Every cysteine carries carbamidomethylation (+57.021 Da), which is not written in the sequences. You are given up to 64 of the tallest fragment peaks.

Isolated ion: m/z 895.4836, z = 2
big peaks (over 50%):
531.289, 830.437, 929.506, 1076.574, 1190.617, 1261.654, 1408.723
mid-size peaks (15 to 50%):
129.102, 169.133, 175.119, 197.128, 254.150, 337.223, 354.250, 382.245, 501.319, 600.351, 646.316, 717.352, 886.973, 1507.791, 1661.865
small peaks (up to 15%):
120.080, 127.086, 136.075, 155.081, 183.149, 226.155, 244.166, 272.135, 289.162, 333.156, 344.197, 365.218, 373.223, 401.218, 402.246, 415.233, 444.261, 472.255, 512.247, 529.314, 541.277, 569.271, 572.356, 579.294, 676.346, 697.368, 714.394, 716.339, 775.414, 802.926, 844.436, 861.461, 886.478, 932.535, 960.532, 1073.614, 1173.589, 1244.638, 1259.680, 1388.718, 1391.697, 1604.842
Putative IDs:
1) KGPVFANFVLADEINR - 0.99
Share of listed intensity explained: 91%; Backbone bonds with an ion: 15 of 15; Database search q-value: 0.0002; Precursor neutral mass: 1788.953 Da
Fragment matches: 175.119 (y1 +R) | 289.162 (y2 +N) | 402.246 (y3 +I) | 531.289 (y4 +E) | 646.316 (y5 +D) | 717.352 (y6 +A) | 830.437 (y7 +L) | 929.506 (y8 +V) | 1076.574 (y9 +F) | 1190.617 (y10 +N) | 1261.654 (y11 +A) | 1408.723 (y12 +F) | 1507.791 (y13 +V) | 1604.842 (y14 +P) | 802.926 (y14++) | 1661.865 (y15 +G) | 382.245 (b4) | 529.314 (b5 +F) | 600.351 (b6 +A) | 714.394 (b7 +N) | 861.461 (b8 +F) | 960.532 (b9 +V) | 1073.614 (b10 +L) | 1259.680 (b12 +AD) | 1388.718 (b13 +E) | 272.135 (y2-NH3) | 1173.589 (y10-NH3) | 1244.638 (y11-NH3) | 1391.697 (y12-NH3) | 365.218 (b4-NH3) | 697.368 (b7-NH3) | 844.436 (b8-NH3) | 472.255 (b9-NH3++) | 354.250 (a4) | 501.319 (a5) | 572.356 (a6) | 932.535 (a9) | 886.478 (precursor-H2O++) | 886.973 (precursor-NH3++) | 127.086 (GP-CO internal) | 155.081 (GP internal) | 169.133 (PV-CO internal) | 197.128 (PV internal) | 254.150 (GPV internal) | 333.156 (FAN internal) | 344.197 (PVF internal) | 401.218 (GPVF internal) | 415.233 (PVFA internal) | 676.346 (PVFANF internal) | 120.080 (imm F)

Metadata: The sample material stems from Prevotella intermedia ATCC 25611 = DSM 20706. Sample details: strain: ATCC 25611. Enzymatic digestion was performed using trypsin. The spectra come from Orbitrap Fusion Lumos, and fragmentation was by HCD.